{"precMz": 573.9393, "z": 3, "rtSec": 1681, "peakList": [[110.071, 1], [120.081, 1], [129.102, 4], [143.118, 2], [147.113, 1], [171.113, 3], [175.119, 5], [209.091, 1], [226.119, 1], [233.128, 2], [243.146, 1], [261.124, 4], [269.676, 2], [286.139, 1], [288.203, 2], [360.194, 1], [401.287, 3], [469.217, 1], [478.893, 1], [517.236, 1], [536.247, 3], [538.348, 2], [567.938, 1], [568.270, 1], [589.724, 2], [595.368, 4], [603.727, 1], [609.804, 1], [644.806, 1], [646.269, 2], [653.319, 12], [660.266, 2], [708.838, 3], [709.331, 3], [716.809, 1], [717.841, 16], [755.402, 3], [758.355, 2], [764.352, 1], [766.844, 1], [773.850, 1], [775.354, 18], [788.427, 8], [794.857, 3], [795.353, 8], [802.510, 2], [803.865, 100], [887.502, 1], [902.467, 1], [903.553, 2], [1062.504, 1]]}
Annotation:
  175.119 y1
  288.203 y2
  401.287 y3
  538.348 y4
  269.676 y4(2+)
  595.368 y5
  755.402 y6
  902.467 y7
  1062.504 y8
  609.804 y9(2+)
  653.319 y10(2+)
  717.841 y11(2+)
  478.893 y11(3+)
  775.354 y12(2+)
  517.236 y12(3+)
  803.865 y13(2+)
  536.247 y13(3+)
  171.113 b2
  286.139 b3
  660.266 b11(2+)
  716.809 b12(2+)
  644.806 y10-NH3(2+)
  708.838 y11-H2O(2+)
  709.331 y11-NH3(2+)
  766.844 y12-NH3(2+)
  794.857 y13-H2O(2+)
  795.353 y13-NH3(2+)
  764.352 b13-H2O(2+)
  143.118 a2
  567.938 precursor-H2O(3+)
  568.270 precursor-NH3(3+)
  110.071 H immonium
  120.081 F immonium
Ranked matches:
1. IGDESRC[Carbamidomethyl]FC[Carbamidomethyl]GHLLR 0.99
Monoisotopic mass: 1718.7981 Da
Measured neutral mass: 1718.796 Da
Order not shown by the fragments: none

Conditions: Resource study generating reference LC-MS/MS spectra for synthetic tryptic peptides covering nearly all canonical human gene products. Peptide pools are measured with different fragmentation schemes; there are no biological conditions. Experimental condition: run type: standard. How were the ions fragmented? By HCD. Origin: chemical peptide synthesis.